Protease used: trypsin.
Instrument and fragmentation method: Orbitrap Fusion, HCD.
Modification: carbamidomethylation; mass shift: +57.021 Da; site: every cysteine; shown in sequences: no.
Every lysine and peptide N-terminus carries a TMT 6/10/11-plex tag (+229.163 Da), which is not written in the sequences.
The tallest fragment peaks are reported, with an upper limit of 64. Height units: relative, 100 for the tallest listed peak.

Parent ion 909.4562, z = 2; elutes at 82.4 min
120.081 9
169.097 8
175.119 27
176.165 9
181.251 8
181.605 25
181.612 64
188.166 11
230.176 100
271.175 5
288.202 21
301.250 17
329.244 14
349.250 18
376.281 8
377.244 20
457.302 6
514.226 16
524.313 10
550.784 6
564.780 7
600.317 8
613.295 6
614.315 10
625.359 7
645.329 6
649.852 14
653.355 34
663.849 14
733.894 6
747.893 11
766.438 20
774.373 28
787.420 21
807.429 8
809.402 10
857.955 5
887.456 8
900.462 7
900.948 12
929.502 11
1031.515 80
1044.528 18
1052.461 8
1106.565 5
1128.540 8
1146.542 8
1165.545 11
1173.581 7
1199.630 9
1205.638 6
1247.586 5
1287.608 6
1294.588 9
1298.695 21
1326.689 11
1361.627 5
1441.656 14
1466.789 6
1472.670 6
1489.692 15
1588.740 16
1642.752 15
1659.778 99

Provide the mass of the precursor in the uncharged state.
Result 1816.898 Da; calc: (m/z − 1.00728) × 2.

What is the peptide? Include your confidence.
FFELYDENNELR
Match probability: 99%
Runners-up: n/a

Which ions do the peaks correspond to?
120.081 F immonium
175.119 y1
271.175 y2-NH3
288.202 y2
377.244 b1
524.313 b2
625.359 a3
645.329 y5
653.355 b3
766.438 b4
774.373 y6
929.502 b5
1044.528 b6
1052.461 y8
1165.545 y9
1173.581 b7
1287.608 b8
1294.588 y10
1441.656 y11